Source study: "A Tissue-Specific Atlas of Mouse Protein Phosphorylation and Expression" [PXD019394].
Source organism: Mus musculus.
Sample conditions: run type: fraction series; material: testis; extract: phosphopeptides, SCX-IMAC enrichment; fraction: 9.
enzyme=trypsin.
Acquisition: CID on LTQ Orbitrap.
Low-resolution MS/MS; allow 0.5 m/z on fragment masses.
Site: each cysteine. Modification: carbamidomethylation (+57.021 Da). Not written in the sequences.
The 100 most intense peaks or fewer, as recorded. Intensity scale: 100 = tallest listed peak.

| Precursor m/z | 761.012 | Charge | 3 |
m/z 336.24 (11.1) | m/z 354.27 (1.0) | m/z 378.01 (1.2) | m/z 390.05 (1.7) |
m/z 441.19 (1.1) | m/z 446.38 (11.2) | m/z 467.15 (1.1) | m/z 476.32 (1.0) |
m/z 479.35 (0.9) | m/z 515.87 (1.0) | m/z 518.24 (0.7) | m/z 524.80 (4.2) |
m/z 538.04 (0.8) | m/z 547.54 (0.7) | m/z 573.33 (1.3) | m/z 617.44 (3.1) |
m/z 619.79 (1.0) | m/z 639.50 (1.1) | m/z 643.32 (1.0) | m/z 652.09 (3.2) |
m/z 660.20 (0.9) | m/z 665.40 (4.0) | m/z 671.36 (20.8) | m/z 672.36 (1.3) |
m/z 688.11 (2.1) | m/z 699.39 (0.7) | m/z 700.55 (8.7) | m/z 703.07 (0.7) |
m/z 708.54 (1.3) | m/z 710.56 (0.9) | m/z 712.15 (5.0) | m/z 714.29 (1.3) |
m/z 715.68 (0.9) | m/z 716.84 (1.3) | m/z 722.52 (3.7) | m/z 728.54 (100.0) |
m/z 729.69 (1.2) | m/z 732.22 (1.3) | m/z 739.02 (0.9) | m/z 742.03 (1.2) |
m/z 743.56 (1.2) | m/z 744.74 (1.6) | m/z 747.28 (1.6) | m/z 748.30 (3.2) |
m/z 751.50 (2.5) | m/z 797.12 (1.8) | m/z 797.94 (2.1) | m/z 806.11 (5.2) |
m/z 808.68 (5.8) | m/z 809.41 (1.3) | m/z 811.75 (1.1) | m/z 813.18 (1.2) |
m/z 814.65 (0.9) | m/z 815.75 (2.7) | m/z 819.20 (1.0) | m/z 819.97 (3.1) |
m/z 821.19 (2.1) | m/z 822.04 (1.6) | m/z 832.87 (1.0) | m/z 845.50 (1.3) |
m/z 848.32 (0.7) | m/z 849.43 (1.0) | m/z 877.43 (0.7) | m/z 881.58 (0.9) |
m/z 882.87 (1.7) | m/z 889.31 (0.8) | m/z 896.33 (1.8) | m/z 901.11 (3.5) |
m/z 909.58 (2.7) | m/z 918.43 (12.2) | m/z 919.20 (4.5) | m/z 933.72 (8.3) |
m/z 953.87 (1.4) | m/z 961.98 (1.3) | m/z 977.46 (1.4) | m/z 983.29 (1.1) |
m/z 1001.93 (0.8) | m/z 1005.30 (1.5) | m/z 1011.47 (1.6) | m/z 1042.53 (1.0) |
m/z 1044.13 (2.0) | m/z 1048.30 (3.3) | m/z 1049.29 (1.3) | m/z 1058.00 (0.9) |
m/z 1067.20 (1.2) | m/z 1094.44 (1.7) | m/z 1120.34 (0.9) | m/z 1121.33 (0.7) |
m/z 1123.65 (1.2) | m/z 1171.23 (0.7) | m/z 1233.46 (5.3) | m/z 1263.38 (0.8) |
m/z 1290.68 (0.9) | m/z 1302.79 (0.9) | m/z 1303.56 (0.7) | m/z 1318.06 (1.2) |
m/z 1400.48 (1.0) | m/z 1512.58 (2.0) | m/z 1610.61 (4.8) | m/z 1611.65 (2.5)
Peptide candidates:
1. KMEEFPDQDIS[Phospho]PLPQPSSR [90%]
Modified residues: phosphorylation on S11
Source protein: NFATC2-interacting protein (Nfatc2ip, O09130)
Location: 181-199
Organism: Mus musculus
Residues whose order the peaks leave open: K1-F5, P6-I10, S11-L13, P14-Q15, P16-R19
Peak labels:
| m/z | ion |
|---|---|
| 446.38 | y4 |
| 671.36 | y6 +PQ |
| 336.24 | y6++ |
| 1048.30 | y9 +S[Phospho]PL |
| 524.80 | y9++ |
| 808.68 | y14++ |
| 665.40 | b5 |
| 1233.46 | b10 |
| 617.44 | b10++ |
| 1610.61 | b13 +S[Phospho]PL |
| 918.43 | b15++ +PQ |
| 751.50 | y13-H2O++ |
| 652.09 | b11-H3PO4++ |
| 909.58 | b15-H2O++ |
| 700.55 | b12-H3PO4++ or b11++ |
| 728.54 | precursor-H3PO4+++ |
| 672.36 | y6 isotope |
| 1049.29 | y9 isotope |
| 1611.65 | b13 isotope |